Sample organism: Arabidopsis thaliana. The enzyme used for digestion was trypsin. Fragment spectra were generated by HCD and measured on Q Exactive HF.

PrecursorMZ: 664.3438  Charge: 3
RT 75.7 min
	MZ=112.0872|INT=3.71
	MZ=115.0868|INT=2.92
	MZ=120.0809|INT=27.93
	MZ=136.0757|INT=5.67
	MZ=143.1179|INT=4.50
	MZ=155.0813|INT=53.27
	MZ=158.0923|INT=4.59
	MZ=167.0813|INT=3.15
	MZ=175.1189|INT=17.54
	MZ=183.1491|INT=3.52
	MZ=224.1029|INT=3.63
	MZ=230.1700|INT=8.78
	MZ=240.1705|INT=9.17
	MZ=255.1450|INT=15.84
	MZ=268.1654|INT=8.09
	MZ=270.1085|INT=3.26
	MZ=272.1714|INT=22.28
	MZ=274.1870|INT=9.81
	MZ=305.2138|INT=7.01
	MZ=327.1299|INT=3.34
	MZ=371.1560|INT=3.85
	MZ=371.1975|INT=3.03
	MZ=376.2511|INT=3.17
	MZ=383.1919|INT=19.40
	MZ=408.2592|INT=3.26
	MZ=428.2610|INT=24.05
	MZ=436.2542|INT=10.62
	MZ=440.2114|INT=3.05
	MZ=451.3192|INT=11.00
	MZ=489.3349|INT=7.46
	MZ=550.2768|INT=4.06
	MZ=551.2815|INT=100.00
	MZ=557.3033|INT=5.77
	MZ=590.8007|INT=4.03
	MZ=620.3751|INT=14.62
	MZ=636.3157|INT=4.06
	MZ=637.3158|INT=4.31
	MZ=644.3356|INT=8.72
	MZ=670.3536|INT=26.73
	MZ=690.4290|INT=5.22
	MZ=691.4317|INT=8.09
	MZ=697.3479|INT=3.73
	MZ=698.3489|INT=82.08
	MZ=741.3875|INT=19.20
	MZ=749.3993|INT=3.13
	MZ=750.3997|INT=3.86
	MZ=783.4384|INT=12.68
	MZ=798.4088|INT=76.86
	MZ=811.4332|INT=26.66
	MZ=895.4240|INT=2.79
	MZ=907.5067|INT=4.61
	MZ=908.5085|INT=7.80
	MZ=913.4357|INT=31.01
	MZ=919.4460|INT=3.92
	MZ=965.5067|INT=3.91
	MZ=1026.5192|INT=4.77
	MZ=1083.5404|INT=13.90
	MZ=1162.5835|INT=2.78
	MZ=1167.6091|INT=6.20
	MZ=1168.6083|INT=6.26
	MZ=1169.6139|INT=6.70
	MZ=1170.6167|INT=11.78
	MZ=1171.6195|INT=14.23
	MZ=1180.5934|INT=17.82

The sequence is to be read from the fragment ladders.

From precursor m/z 664.3438 and charge 3+, the neutral mass comes to 1990.010 Da.

y series, C-terminal end first, starting from the mass of water plus a proton (19.018):
y1 175.1189: +156.1011 = R
y2 272.1714: +97.0525 = P
y? 428.2610: +156.0896 = a gap that could be R, or G + V
y? 557.3033: +129.0423 = E
y? 644.3356: +87.0323 = S
y? 741.3875: +97.0519 = P
y? 798.4088: +57.0213 = G
y? 913.4357: +115.0269 = D
y? 1026.5192: +113.0835 = L/I
y? 1083.5404: +57.0212 = G
y? 1180.5934: +97.0530 = P
Last y ion to MH+: 810.42 = a gap, left open

The b series goes from the N-terminus, and its starting value is a proton (1.007):
b1 436.2542: +435.2469 = M with the terminal +304.21
b2 551.2815: +115.0273 = D
b3 698.3489: +147.0674 = F
b4 811.4332: +113.0843 = L/I
b6 965.5067: +154.0735 = a gap that could be G + P

Reading, N- to C-terminus: (tmtpro)-MDFLPGLDGPSE(156.0896 Da)PR (unresolved stretches are given as masses). Each L may be isoleucine.

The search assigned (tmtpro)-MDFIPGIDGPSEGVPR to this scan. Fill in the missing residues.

156.0896 Da is GV, whose residues add up to 156.090.
Whole peptide: calculated 1990.015 Da, measured 1990.010.

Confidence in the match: 99%
Assigned peaks:
ion	m/z
y1	175.1189
y2	272.1714
y4	428.2610
y5	557.3033
y6	644.3356
y7	741.3875
y7++	371.1975
y8	798.4088
y9	913.4357
y10	1026.5192
y11	1083.5404
y12	1180.5934
y12++	590.8007
b1	436.2542
b2	551.2815
b3	698.3489
b4	811.4332
b6	965.5067
y1-NH3	158.0923
y2-NH3	255.1450
y9-H2O	895.4240
y12-H2O	1162.5835
a1	408.2592
a3	670.3536
a4	783.4384
internal PG	155.0813
internal IPG	268.1654
internal DGP	270.1085
internal GPSE	371.1560
internal PGID	383.1919
internal PGIDG	440.2114
immonium R-NH3	112.0872
immonium F	120.0809
intact tag	305.2138